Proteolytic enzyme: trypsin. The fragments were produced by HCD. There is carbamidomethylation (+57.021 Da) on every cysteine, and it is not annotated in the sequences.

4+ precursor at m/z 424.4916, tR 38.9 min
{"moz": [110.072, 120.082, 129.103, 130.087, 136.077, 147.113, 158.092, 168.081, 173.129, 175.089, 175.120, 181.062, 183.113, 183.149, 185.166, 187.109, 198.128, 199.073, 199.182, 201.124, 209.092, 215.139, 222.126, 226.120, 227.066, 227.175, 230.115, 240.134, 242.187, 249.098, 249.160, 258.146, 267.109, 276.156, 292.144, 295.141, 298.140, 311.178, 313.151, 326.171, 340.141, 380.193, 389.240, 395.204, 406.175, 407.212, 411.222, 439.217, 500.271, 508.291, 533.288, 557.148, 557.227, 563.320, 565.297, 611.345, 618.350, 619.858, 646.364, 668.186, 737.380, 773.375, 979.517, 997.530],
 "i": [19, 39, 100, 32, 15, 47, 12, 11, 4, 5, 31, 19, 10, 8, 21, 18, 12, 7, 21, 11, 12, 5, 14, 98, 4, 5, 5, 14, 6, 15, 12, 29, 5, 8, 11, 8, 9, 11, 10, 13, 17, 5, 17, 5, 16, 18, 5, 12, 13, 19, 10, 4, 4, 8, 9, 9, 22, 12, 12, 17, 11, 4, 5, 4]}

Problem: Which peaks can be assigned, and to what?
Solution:
147.11	y1
276.16	y2
389.24	y3
618.35	y5
997.53	y8
563.32	y9 2+
619.86	y10 2+
129.10	y1-H2O
130.09	y1-NH3
258.15	y2-H2O
500.27	y4-NH3
979.52	y8-H2O
611.35	y10-NH3 2+
227.07	b2-H2O
439.22	b4-H2O
380.19	internal EHI
395.20	internal KEH
508.29	internal LKEH
110.07	Imm-H

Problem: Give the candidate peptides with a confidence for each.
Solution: EDVILKEHITQLEK
Chance of being right: 0.99

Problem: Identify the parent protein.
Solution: GRIP and coiled-coil domain-containing protein 2 (GCC2, Q8IWJ2), residues 716 to 729.